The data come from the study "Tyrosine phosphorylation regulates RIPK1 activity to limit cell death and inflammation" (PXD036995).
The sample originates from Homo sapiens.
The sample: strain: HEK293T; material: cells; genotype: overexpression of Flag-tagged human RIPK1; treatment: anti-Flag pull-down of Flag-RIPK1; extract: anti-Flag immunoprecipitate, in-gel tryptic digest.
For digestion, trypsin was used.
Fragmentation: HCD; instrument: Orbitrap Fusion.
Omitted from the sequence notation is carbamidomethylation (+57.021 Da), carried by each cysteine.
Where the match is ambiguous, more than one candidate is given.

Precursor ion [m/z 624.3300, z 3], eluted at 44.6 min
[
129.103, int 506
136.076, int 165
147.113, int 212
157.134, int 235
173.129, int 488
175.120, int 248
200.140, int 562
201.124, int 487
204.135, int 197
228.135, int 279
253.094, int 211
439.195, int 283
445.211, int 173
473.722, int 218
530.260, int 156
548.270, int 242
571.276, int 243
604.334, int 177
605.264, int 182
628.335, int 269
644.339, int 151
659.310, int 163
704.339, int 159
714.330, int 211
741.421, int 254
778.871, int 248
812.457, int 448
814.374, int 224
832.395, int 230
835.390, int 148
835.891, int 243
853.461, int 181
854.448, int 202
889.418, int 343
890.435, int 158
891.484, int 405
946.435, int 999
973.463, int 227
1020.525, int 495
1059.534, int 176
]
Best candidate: ALGKEEIALGGGGFCVHR (0.90)
Modified residues: only the fixed ones
Monoisotopic mass: 1869.9520 Da
Precursor error: +8.7 ppm
Explained intensity: 38%
Bond coverage: 8 of 17
Protein: Protein KHNYN (KHNYN, O15037)
Residues: 306-323
Protein's organism: Homo sapiens
Peak assignments:
[
129.103, int 506 ?
136.076, int 165 ?
147.113, int 212 ?
157.134, int 235 a2
173.129, int 488 ?
175.120, int 248 y1
200.140, int 562 ?
201.124, int 487 ?
204.135, int 197 ?
228.135, int 279 int(LGG)
253.094, int 211 ?
439.195, int 283 ?
445.211, int 173 y8 2+
473.722, int 218 y9 2+
530.260, int 156 y10 2+
548.270, int 242 ?
571.276, int 243 y4
604.334, int 177 ?
605.264, int 182 ?
628.335, int 269 b6
644.339, int 151 ?
659.310, int 163 ?
704.339, int 159 ?
714.330, int 211 ?
741.421, int 254 b7
778.871, int 248 ?
812.457, int 448 b8
814.374, int 224 ?
832.395, int 230 y7
835.390, int 148 ?
835.891, int 243 ?
853.461, int 181 ?
854.448, int 202 ?
889.418, int 343 y8
890.435, int 158 ?
891.484, int 405 ?
946.435, int 999 y9
973.463, int 227 ?
1020.525, int 495 ?
1059.534, int 176 y10
]